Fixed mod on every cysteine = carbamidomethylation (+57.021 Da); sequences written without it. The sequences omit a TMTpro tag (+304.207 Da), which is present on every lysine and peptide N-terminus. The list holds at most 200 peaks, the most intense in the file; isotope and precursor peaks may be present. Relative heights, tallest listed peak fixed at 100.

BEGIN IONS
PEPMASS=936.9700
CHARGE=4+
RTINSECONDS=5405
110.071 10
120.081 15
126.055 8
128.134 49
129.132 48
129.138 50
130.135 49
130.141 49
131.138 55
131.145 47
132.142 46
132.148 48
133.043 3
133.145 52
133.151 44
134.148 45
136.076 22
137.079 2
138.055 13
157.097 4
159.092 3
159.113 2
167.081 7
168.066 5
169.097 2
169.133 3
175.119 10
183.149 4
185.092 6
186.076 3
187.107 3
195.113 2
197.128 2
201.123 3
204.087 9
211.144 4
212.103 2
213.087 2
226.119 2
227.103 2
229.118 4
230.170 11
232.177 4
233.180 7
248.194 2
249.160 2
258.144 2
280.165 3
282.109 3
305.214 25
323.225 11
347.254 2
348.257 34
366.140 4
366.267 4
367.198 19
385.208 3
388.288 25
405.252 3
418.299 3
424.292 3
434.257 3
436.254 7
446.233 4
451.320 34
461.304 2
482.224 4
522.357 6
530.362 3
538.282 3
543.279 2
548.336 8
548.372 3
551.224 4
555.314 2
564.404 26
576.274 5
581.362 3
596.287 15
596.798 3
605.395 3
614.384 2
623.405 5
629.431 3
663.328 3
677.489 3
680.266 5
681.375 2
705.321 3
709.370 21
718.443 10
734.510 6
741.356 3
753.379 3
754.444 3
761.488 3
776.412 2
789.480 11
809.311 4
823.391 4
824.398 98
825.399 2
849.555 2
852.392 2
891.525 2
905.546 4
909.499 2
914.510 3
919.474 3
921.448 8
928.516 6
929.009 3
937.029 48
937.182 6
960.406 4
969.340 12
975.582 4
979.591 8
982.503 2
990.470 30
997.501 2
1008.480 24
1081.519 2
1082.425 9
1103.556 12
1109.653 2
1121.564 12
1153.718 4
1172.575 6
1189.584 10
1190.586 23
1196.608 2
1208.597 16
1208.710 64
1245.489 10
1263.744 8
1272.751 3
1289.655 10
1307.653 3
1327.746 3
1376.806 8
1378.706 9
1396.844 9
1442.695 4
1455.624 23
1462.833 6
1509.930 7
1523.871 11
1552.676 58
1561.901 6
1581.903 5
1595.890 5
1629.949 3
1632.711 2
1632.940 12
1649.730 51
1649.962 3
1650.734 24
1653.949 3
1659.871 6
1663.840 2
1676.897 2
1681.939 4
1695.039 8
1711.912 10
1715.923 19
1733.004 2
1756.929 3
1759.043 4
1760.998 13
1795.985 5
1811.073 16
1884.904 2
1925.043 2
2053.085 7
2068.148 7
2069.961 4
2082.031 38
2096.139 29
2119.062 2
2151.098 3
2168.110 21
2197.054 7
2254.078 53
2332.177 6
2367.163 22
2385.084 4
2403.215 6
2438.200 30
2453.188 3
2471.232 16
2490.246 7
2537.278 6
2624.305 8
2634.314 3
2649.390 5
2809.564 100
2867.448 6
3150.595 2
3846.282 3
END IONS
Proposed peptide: MCIDPSLSVALGDKPPPLYLCEECSER
Confidence in the match: near certain, 99%
Formula: C149[13C]14H264N36[15N]4O51S4
Calculated monoisotopic mass: 3743.8528 Da
Precursor error: -0.5 ppm
Explained intensity: 60%
Bond coverage: 23 of 26
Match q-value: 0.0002
Source protein: Unc-79 homolog, NALCN channel complex subunit (Unc79, A0A8I5ZNV0)
Residues: 349-375
Observed mass: 3743.851 Da
Stretches of unproven order: P17-L18, C24-E26
Fragment ions: 128.13 reporter, 129.13 reporter, 129.14 reporter, 130.14 reporter, 130.14 reporter, 131.14 reporter, 131.15 reporter, 132.14 reporter, 132.15 reporter, 133.04 imm. C(cam), 133.15 reporter, 133.15 reporter, 134.15 reporter, 136.08 imm. Y, 137.08 imm. Y isotope, 157.10 internal-PS-CO, 159.11 internal-SV-CO, 167.08 internal-PS-H2O, 169.10 internal-SV-H2O, 175.12 y1, 183.15 internal-PL-CO, 185.09 internal-PS, 187.11 internal-SV, 195.11 internal-PP, 201.12 internal-SL, 211.14 internal-PL, 213.09 internal-DP, 229.12 internal-ID, 258.14 internal-SVA, 305.21 whole tag, 385.21 internal-PSLS, 405.25 internal-PPPL, 436.25 b1, 530.36 internal-KP, 548.34 internal-DK, 551.22 y4, 555.31 internal-PSLSVA, 596.29 b2, 680.27 y5, 681.38 a3, 709.37 b3, 718.44 internal-LGDK, 809.31 y6, 824.40 b4, 825.40 b4 isotope, 921.45 b5, 969.34 y7, 990.47 b6-H2O, 1008.48 b6, 1082.43 y8, 1103.56 b7-H2O, 1121.56 b7, 1190.59 b8-H2O, 1208.60 b8, 1245.49 y9, 1289.66 b9-H2O, 1307.65 b9, 1378.71 b10, 1455.62 y11, 1552.68 y12, 1632.71 y13-NH3, 1649.73 y13, 1650.73 y13 isotope, 1663.84 b13, 2068.15 a14, 2082.03 y14, 2096.14 b14, 2197.05 y15, 2254.08 y16, 2367.16 y17, 2438.20 y18, 2537.28 y19, 2624.31 y20

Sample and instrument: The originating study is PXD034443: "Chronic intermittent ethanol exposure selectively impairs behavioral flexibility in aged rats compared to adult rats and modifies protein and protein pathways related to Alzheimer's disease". Taxon: Rattus norvegicus. Recorded for this sample: material: hippocampus; time: aged (70 weeks old at start); tmt mix: ethanol gavage and water gavage rats; fraction: 17. Proteolysis: trypsin. Analysis was carried out on Q Exactive HF.